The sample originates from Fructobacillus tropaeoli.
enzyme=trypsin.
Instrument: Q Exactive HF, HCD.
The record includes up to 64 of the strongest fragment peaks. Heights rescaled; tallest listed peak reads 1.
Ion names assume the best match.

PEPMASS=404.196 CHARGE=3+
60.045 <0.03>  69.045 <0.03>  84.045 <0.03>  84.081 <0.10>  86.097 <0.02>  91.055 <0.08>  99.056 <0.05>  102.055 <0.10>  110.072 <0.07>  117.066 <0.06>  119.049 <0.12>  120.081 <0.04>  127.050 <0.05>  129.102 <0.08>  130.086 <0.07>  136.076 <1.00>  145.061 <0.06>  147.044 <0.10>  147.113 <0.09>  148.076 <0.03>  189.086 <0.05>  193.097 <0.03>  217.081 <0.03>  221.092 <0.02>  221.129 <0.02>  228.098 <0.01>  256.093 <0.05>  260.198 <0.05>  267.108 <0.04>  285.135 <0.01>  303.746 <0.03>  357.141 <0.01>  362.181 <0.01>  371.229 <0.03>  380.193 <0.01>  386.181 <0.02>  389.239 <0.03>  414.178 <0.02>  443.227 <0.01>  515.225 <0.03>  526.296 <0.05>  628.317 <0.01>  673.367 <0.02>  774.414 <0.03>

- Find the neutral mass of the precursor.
  1209.566 Da; that is (m/z − 1.00728) times 3.

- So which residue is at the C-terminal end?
  K, that is, lysine.

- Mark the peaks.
  60.045 imm. S; 84.045 imm. E-H2O; 84.081 imm. K-NH3; 86.097 imm. L/I; 102.055 imm. E; 110.072 imm. H; 117.066 GS-CO internal; 120.081 imm. F; 127.050 GS-H2O internal; 129.102 y1-H2O; 130.086 y1-NH3; 136.076 imm. Y; 145.061 GS internal; 147.113 y1; 189.086 SE-CO internal; 193.097 a2; 217.081 SE internal; 221.092 b2; 260.198 y2; 267.108 HE internal; 285.135 FH internal; 362.181 HEL-H2O internal; 371.229 y3-H2O; 380.193 HEL internal; 386.181 TFH internal; 389.239 y3; 414.178 FHE internal; 443.227 y7-H2O²⁺; 515.225 ETFH internal; 526.296 y4; 673.367 y5; 774.414 y6

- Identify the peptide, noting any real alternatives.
  YGSETFHELK
ID confidence: 0.99